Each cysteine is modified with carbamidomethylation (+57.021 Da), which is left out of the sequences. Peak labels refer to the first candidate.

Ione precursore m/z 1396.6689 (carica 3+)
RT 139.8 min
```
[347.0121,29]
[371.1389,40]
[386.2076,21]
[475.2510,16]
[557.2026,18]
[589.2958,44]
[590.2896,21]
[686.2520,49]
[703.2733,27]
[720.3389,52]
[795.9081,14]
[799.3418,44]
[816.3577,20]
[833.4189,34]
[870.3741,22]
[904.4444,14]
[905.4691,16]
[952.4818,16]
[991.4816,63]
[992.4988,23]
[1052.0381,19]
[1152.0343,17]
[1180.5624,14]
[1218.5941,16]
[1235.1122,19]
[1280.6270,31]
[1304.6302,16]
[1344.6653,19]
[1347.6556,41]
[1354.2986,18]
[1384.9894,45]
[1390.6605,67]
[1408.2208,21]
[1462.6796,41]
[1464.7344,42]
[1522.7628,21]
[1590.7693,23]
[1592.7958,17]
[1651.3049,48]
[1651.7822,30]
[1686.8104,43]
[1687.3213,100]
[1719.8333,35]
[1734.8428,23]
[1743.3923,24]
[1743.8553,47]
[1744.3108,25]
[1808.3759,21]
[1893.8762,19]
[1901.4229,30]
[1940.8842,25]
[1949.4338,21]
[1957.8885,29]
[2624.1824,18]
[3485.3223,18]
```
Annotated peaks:
- 475.25: y4
- 589.30: y5
- 720.34: y6
- 833.42: y7
- 904.44: y8
- 991.48: y9
- 1218.59: y11
- 1347.66: y12
- 1462.68: y13
- 1590.77: y14
- 795.91: y14^2+
- 1719.83: y15
- 952.48: y17^2+
- 1052.04: y19^2+
- 1180.56: y21^2+
- 1408.22: y25^2+
- 1464.73: y26^2+
- 1651.30: y29^2+
- 1686.81: y30^2+
- 703.27: b6
- 816.36: b7
- 1957.89: b17
- 1734.84: b31^2+
- 386.21: y3-H2O
- 371.14: b3-NH3
- 557.20: b5-NH3
- 686.25: b6-NH3
- 799.34: b7-NH3
- 870.37: b8-NH3
- 1940.88: b17-NH3
- 1390.66: precursor-H2O^3+
- 1687.32: y30^2+ isotope
Proposed sequence: QMQGEEIAEEDLQKAQEQAQAIEKDENISALMNAEQK
Confidence: very strong, 99%
Alternatives: none found
Calculated mass: 4186.9634 Da | Mass error: +5.1 ppm | Matched intensity: 67% | Bond coverage: 20 of 36 | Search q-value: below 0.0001 | Source protein: UPF0342 protein SAV1845 (SAV1845, Q99T33) | Position in protein: 56-92 | Residues whose order the peaks leave open: Q1-E6, E9-D11, Q13-Q16, A19-Q20, A21-I22, N27-I28, A34-K37

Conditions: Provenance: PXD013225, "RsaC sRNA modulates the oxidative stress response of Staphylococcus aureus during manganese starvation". Origin (species): Staphylococcus aureus. Sample conditions: material: cytoplasmic proteins; method: label-free nanoLC-MS/MS. The protein sample was treated with trypsin for digestion.